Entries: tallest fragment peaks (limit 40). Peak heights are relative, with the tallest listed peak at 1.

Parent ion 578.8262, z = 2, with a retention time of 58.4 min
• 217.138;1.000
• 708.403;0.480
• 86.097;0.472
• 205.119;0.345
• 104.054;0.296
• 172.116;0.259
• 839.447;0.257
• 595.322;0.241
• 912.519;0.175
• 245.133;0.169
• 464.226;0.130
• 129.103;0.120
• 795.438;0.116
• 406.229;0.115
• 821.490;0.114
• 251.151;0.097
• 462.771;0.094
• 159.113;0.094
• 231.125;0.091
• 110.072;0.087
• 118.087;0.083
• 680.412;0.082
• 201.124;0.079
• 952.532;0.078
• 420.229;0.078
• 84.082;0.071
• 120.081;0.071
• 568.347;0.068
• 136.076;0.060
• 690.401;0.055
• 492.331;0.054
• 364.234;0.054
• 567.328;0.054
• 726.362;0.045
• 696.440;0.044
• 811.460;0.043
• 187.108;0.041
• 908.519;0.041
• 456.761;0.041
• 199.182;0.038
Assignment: MLSEKHLISV
Confidence: very high
Modifications: none
Chemical formula: C51H89N13O15S
Calculated monoisotopic mass: 1155.6322 Da
Share of listed intensity explained: 61%
Protein's organism: Homo sapiens
Measured neutral mass: 1155.638 Da
Annotation:
84.082,imm K-NH3
86.097,imm L/I
104.054,imm M
110.072,imm H
118.087,y1
187.108,y2-H2O
201.124,int. LS
205.119,y2
217.138,a2
245.133,b2
251.151,int. HL
364.234,int. HLI
420.229,b7^2
456.761,y8^2
492.331,int. KHLI
568.347,y5
696.440,y6
726.362,b6
839.447,b7
912.519,y8
952.532,b8

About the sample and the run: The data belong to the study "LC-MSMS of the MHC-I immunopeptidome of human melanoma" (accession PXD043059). The specimen is from Homo sapiens. Sample conditions: extract: MHC class I immunoprecipitated peptides. Prep note: protease digestion skipped. Analysis was carried out on orbitrap.